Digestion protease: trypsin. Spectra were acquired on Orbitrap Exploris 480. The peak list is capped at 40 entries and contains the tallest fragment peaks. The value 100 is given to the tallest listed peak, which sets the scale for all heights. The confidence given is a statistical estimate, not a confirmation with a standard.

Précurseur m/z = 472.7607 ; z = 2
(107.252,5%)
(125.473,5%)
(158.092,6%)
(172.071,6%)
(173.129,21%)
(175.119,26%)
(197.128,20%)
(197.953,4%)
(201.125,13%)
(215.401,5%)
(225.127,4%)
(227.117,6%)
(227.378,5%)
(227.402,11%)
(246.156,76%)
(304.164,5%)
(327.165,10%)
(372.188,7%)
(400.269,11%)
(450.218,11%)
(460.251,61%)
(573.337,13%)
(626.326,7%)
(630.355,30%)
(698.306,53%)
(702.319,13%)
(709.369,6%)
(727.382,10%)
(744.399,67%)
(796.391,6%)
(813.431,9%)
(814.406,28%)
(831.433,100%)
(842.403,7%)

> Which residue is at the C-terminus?
R, arginine.

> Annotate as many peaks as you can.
[(175.119, "y1 +R"), (304.164, "y2 +E"), (460.251, "y4 +GV"), (573.337, "y5 +I"), (630.355, "y6 +G"), (744.399, "y7 +N"), (831.433, "y8 +S"), (201.125, "b2 +IS"), (372.188, "b4 +NG"), (158.092, "y1-NH3"), (727.382, "y7-NH3"), (813.431, "y8-H2O"), (814.406, "y8-NH3"), (173.129, "a2"), (172.071, "internal-NG")]

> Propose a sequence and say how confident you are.
#1 ISNGIGVER: confident, 99%